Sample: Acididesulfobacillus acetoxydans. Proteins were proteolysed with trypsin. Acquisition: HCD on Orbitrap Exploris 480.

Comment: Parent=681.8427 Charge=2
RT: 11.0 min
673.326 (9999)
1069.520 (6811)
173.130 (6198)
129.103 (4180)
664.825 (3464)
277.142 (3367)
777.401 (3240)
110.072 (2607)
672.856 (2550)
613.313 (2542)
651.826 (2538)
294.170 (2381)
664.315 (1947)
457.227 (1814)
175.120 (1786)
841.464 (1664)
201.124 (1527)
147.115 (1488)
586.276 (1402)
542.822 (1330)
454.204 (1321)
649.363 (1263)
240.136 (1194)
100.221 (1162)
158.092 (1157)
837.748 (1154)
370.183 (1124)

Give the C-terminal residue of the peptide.
Arginine [R].

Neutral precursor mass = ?
M = (m/z − 1.00728) × 2 = 1361.671 Da.

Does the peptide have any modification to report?
No reportable modification.

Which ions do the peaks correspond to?
m/z 673.326: parent-NH3 2+
m/z 1069.520: y8
m/z 277.142: b2-NH3
m/z 777.401: y6
m/z 110.072: immonium H
m/z 613.313: y9 2+
m/z 294.170: b2
m/z 457.227: b3
m/z 175.120: y1
m/z 586.276: b4
m/z 158.092: y1-NH3

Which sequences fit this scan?
HRYEVNNQFR, probability 99%

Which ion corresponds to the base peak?
You are looking at parent-NH3 2+ at m/z 673.326, which corresponds to the whole peptide after loss of ammonia.

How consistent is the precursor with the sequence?
We calculate m/z 681.8367, so the error is +8.8 ppm.

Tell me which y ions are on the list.
y1, y6, y8 and y9.

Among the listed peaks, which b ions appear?
b2, b3 and b4.